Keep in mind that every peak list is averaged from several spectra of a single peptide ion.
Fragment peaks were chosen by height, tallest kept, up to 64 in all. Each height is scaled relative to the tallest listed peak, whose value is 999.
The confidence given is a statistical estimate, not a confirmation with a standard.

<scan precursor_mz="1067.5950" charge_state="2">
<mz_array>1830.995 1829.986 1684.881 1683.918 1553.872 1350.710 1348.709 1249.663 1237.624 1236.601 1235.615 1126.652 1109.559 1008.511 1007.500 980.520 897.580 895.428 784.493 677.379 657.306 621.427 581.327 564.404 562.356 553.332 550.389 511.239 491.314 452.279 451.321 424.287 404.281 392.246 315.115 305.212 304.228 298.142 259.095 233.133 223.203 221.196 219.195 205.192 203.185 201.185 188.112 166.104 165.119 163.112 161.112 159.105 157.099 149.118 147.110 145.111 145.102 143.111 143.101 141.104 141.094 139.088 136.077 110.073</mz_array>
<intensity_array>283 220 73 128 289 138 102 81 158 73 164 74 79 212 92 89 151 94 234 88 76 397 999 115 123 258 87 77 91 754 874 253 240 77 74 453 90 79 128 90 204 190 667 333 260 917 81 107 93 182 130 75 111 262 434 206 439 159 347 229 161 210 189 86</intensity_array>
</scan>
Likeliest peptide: (+304.21)-FEPC(+57.02)GLTQLYGLK(+304.21) (prob. 0.99)
Mods: an iTRAQ 8-plex tag on the N-terminus, carbamidomethylation on C4 and an iTRAQ 8-plex tag on K13
Elemental formula: C84[13C]14H156N22[15N]2O26S
Calculated mass: 2133.1754 Da
Cleavages seen: 10 of 12
Protein match: Glycogen synthase (glgA, P0A6U8)
Residues: 376-388
Taxon: Escherichia coli
Residues whose order the peaks leave open: P3-G5
Peak identities: 451.32 -> y1, 564.40 -> y2, 621.43 -> y3, 784.49 -> y4, 897.58 -> y5, 1553.87 -> y11, 452.28 -> b1, 581.33 -> b2, 895.43 -> b5, 1008.51 -> b6, 1109.56 -> b7, 1237.62 -> b8, 1350.71 -> b9, 424.29 -> a1, 553.33 -> a2, 980.52 -> a6, 315.12 -> internal-PC(+57.02)G, 657.31 -> internal-PC(+57.02)GLTQ, 136.08 -> immonium Y, 305.21 -> whole tag

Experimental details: Source organism: Escherichia coli. Precursors were fragmented using HCD.